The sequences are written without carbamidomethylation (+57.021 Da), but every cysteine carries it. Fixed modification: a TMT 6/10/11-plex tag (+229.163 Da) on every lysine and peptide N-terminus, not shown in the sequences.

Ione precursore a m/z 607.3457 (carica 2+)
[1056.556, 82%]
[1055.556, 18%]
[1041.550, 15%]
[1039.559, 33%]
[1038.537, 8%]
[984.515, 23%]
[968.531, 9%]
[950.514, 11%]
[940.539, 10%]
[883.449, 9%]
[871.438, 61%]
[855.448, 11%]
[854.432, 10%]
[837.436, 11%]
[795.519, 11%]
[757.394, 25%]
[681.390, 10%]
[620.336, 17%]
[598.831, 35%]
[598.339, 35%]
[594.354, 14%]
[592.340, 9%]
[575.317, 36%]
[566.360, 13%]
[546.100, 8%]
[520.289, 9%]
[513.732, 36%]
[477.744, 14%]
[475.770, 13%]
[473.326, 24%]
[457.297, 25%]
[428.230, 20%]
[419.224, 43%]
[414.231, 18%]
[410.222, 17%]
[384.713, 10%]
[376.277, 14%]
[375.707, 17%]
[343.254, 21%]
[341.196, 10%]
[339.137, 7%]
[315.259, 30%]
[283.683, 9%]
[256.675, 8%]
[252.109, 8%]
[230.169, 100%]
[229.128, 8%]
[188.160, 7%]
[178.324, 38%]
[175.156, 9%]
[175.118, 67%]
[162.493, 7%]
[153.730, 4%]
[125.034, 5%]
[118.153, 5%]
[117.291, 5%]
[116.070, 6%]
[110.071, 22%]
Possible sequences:
- INHSSSLAR (99%)
Cleavages seen: 8 of 8; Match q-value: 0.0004; Order not shown by the fragments: none
Peak identities: 110.071 -> imm. H, 175.118 -> y(1), 229.128 -> y(2)-NH3, 230.169 -> tag ion, 252.109 -> internal NH, 315.259 -> a(1), 341.196 -> b(4)++, 343.254 -> b(1), 375.707 -> b(5)-H2O++, 384.713 -> b(5)++, 419.224 -> b(6)-H2O++, 428.230 -> b(6)++, 457.297 -> b(2), 475.770 -> b(7)-H2O++, 520.289 -> b(8)++, 566.360 -> a(3), 594.354 -> b(3), 598.339 -> parent-H2O++, 598.831 -> parent-NH3++, 620.336 -> y(6), 681.390 -> b(4), 757.394 -> y(7), 837.436 -> b(6)-H2O, 855.448 -> b(6), 871.438 -> y(8), 940.539 -> a(7), 950.514 -> b(7)-H2O, 968.531 -> b(7), 1039.559 -> b(8)

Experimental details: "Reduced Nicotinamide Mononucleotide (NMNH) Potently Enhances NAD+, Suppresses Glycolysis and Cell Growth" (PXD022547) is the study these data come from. Derived from Homo sapiens. Sample conditions: material: cultured cells. Protease for the digest: trypsin. Recorded with HCD fragmentation (instrument: Orbitrap Fusion Lumos).